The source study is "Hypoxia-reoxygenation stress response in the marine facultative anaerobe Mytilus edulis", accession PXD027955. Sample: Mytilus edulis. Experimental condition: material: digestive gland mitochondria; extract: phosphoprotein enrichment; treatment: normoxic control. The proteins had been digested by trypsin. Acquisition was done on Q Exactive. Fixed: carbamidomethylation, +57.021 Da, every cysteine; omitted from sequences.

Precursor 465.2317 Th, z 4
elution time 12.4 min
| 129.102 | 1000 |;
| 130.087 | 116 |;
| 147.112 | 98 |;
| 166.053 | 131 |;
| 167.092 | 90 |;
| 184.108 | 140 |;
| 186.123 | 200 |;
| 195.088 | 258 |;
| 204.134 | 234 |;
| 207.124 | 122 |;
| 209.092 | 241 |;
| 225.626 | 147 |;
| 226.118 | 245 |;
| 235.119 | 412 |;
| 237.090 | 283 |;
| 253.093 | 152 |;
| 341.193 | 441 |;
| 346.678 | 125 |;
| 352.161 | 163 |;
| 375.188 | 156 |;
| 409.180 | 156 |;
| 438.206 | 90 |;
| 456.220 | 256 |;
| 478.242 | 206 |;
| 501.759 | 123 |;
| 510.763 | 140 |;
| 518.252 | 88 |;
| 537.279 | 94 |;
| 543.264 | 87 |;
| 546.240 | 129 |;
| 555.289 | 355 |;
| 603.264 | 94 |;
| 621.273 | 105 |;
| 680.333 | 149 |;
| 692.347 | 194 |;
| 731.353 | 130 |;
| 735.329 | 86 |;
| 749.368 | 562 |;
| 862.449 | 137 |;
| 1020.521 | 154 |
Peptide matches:
* DKPHM[+15.9949]NVGTIGHVDHGK, 99%
Elemental formula: C78H124N26O25S
Bonds covered: 10 of 16
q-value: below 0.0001
Protein: Elongation factor Tu, mitochondrial (MEDL_8704, A0A8S3QDV1)
Taxon: Mytilus edulis
Residues the ladder does not order: D1-H4, M5-V7, G8-T9
Interpreted peaks:
m/z 129.102: y1-H2O
m/z 749.368: y7
m/z 341.193: y3
m/z 235.119: internal PH
m/z 555.289: y5
m/z 195.088: internal GH
m/z 456.220: y4
m/z 226.118: b2-H2O
m/z 204.134: y2
m/z 478.242: b4
m/z 186.123: y2-H2O
m/z 692.347: y6
m/z 352.161: internal HVD
m/z 375.188: y7 2+
m/z 409.180: internal GHVD
m/z 1020.521: y10
m/z 253.093: internal DH
m/z 510.763: y10 2+
m/z 862.449: y8
m/z 731.353: y7-H2O
m/z 346.678: y6 2+
m/z 501.759: y10-H2O 2+
m/z 207.124: internal PH-CO
m/z 130.087: y1-NH3
m/z 147.112: y1
m/z 537.279: y5-H2O
m/z 167.092: internal GH-CO
m/z 438.206: y4-H2O